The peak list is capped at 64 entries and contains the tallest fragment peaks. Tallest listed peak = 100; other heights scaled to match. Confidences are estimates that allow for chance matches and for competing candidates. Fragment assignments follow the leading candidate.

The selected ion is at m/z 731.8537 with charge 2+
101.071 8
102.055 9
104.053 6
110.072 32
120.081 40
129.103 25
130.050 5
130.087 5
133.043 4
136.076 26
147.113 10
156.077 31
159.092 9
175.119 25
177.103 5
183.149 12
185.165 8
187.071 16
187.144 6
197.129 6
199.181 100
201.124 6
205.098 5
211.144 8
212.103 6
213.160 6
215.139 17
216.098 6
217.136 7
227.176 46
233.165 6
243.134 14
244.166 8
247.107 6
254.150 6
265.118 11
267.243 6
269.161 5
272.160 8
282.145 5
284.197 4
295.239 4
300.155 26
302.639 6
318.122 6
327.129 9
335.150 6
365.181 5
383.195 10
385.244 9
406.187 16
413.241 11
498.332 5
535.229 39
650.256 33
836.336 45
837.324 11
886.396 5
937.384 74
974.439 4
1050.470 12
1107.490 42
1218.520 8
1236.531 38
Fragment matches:
175.119  y1
335.150  y2
406.187  y3
535.229  y4
650.256  y5
836.336  y6
937.384  y7
1050.470  y8
1107.490  y9
1236.531  y10
227.176  b2
413.241  b4
318.122  y2-NH3
1218.520  y10-H2O
199.181  a2
385.244  a4
187.071  internal-EG
187.144  internal-LT-CO
197.129  internal-LT-H2O
215.139  internal-LT
243.134  internal-LE
254.150  internal-GLT-H2O
272.160  internal-GLT
282.145  internal-LEG-H2O
300.155  internal-LEG
102.055  immonium E
133.043  immonium C(cam)
159.092  immonium W
Interpretation: LLEGLTWDEAC(cam)R (99%)
PTMs: carbamidomethylation on C11; Formula: C63H99N17O21S; Error: +0.4 ppm; Source protein: Adducin related protein (EmuJ_000830600, A0A068YEQ8); Residues: 631-642; Measured neutral mass: 1461.693 Da; Residues the ladder does not order: none

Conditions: Taxon: Echinococcus multilocularis. Conditions of this sample: material: metacestode vesicle tissue; method: nanoLC C18, Q Exactive, data-dependent label-free. The peptides result from digestion with trypsin. Fragmentation method: HCD.